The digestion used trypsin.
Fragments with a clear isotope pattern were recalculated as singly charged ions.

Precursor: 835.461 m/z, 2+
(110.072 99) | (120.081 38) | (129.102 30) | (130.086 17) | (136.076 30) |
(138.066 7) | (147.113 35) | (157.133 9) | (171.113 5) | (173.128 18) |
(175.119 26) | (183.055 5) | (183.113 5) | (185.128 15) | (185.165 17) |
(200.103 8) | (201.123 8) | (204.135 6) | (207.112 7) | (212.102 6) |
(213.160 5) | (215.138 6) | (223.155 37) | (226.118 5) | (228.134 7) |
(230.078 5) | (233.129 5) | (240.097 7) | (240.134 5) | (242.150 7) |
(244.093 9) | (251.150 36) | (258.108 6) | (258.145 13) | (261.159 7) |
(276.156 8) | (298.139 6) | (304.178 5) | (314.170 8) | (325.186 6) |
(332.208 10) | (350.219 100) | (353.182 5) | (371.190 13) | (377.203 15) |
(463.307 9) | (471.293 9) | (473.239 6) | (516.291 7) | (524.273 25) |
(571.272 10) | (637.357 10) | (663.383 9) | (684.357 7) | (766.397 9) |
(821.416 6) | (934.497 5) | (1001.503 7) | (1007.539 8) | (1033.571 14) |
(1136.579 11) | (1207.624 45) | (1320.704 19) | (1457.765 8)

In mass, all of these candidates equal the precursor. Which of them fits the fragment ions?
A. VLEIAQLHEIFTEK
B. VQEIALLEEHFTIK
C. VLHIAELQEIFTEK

VLHIAELQEIFTEK, option C.

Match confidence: 99%
Peak labels:
m/z 110.072: H immonium
m/z 120.081: F immonium
m/z 129.102: y1-H2O+
m/z 130.086: y1-NH3+
m/z 147.113: y1+
m/z 157.133: int(IA-CO)
m/z 185.128: int(IA)
m/z 185.165: a2+
m/z 213.160: b2+
m/z 223.155: int(LH-CO)
m/z 240.097: int(QE-H2O)
m/z 242.150: int(LQ)
m/z 251.150: int(LH)
m/z 258.108: int(QE)
m/z 258.145: y2-H2O+
m/z 261.159: int(IF)
m/z 276.156: y2+
m/z 314.170: int(IAE)
m/z 332.208: b3-H2O+
m/z 350.219: b3+
m/z 353.182: int(ELQ-H2O)
m/z 371.190: int(ELQ)
m/z 377.203: y3+
m/z 463.307: b4+
m/z 524.273: y4+
m/z 637.357: y5+
m/z 663.383: b6+
m/z 766.397: y6+
m/z 1007.539: y8+
m/z 1033.571: b9+
m/z 1136.579: y9+
m/z 1207.624: y10+
m/z 1320.704: y11+
m/z 1457.765: y12+